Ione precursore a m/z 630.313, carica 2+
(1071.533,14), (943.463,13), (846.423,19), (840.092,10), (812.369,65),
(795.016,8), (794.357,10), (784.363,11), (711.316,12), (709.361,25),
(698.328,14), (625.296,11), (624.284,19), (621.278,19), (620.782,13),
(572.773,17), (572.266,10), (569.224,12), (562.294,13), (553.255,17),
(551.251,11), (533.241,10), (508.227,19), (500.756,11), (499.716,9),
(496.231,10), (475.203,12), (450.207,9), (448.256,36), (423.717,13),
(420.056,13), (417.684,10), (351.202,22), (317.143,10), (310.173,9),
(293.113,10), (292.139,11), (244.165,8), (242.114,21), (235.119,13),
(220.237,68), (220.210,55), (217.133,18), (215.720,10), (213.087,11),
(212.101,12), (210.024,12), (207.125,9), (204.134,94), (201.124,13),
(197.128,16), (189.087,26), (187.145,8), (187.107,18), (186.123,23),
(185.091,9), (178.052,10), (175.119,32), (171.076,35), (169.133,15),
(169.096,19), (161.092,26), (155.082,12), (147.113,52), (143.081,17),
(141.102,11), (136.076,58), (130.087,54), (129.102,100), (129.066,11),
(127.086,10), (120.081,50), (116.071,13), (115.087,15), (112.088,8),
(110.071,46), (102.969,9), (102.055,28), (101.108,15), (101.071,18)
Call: TSHQPQDRYK [possible] / TSQHPQDRYK [possible]
Two adjacent residues could be the other way round.
Peak labels (best match):
101.071 → imm Q
101.108 → imm K
110.071 → imm H
112.088 → imm R-17
129.102 → y1-18
130.087 → y1-17
136.076 → imm Y
147.113 → y1
161.092 → a2
171.076 → b2-18
189.087 → b2
310.173 → y2
450.207 → int SHQP
533.241 → b5-18
551.251 → b5
709.361 → y5
1071.533 → y8

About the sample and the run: The protein sample was treated with trypsin for digestion. Recorded with HCD fragmentation (instrument: Q Exactive HF).